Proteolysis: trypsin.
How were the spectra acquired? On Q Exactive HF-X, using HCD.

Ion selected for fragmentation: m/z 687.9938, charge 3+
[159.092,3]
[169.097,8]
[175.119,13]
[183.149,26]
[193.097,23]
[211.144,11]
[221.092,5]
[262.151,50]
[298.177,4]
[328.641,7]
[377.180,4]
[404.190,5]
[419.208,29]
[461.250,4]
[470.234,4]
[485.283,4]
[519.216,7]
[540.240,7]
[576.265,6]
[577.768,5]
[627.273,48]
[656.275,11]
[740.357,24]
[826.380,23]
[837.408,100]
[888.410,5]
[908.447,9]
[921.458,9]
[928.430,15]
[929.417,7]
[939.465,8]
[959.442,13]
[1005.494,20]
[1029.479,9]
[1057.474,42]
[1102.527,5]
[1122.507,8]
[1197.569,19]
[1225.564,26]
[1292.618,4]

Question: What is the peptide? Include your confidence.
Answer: GYFQRFEEPAPLSYDSR
Assignment confidence: 99%

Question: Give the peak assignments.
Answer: 169.10 = PA internal | 175.12 = y(1) | 183.15 = PL-CO internal | 193.10 = a(2) | 211.14 = PL internal | 221.09 = b(2) | 262.15 = y(2) | 298.18 = PLS internal | 377.18 = y(3) | 419.21 = y(7) 2+ | 540.24 = y(4) | 576.27 = PLSYD internal | 577.77 = b(9) 2+ | 627.27 = y(5) | 740.36 = y(6) | 837.41 = y(7) | 908.45 = y(8) | 928.43 = b(7) | 1005.49 = y(9) | 1029.48 = a(8) | 1057.47 = b(8) | 1197.57 = a(10) | 1225.56 = b(10)